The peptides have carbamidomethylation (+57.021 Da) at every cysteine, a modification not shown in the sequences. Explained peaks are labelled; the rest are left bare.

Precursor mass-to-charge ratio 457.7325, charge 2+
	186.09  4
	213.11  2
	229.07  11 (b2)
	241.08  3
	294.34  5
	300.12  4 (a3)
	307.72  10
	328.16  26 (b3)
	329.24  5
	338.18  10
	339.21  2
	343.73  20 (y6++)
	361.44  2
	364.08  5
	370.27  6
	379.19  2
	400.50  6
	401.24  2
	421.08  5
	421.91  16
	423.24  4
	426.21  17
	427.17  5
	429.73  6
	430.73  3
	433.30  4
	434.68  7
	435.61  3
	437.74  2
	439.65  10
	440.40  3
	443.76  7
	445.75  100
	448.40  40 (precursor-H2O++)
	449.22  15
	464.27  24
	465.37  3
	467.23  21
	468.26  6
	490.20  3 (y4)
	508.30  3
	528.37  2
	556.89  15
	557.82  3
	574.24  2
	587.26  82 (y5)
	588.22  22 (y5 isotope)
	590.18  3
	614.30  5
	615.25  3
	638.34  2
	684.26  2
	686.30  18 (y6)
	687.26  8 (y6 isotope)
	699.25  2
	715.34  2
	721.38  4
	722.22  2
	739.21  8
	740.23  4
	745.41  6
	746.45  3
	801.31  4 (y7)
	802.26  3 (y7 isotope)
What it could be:
* IDVPEEGR - 0.99
Elemental formula: C38H63N11O15 | Monoisotopic mass: 913.4505 Da | Precursor mass error: -0.1 ppm | Backbone bonds with an ion: 4 of 7 | Protein's organism: Ceratopteris richardii | Residues whose order the peaks leave open: E5-R8

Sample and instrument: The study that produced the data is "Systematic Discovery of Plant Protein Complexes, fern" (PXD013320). Sample: Ceratopteris richardii. Conditions of this sample: run type: fraction series; material: frond extract; extract: native extract, size exclusion chromatography. Digested with trypsin. Instrument: Orbitrap Fusion. Fragments were measured at unit resolution, so match them within 0.5 m/z.